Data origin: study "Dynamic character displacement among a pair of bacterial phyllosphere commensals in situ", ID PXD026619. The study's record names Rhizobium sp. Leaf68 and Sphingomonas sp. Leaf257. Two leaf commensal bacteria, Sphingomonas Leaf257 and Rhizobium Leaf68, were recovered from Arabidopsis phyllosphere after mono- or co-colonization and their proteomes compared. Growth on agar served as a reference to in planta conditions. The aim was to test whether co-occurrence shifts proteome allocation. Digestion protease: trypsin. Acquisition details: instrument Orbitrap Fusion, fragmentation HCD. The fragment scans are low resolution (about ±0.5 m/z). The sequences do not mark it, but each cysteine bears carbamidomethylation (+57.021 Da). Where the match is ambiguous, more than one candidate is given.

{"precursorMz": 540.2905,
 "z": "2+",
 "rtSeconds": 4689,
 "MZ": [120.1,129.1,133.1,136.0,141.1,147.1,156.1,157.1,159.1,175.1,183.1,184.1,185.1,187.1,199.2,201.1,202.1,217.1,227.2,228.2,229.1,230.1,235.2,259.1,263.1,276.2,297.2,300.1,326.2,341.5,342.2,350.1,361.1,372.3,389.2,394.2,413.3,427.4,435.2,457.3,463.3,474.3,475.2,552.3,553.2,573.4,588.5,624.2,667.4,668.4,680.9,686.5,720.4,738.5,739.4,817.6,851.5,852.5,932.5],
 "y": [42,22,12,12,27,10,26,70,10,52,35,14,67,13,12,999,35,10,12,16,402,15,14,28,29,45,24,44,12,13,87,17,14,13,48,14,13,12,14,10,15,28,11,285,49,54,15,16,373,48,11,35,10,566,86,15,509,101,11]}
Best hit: DILADYLTR - 99%
Modifications: none
Calculated mass: 1078.5659 Da
Intensity explained: 81%
Order not fixed by the main ion series: D1-I2
Identified fragments: y1-H2O = 157.1, y1 = 175.1, a2 = 201.1, b2 = 229.1, y2-NH3 = 259.1, y2 = 276.2, b3 = 342.2, y3 = 389.2, y4 = 552.3, y4 isotope = 553.2, y5 = 667.4, y5 isotope = 668.4, y6 = 738.5, y6 isotope = 739.4, y7 = 851.5, y7 isotope = 852.5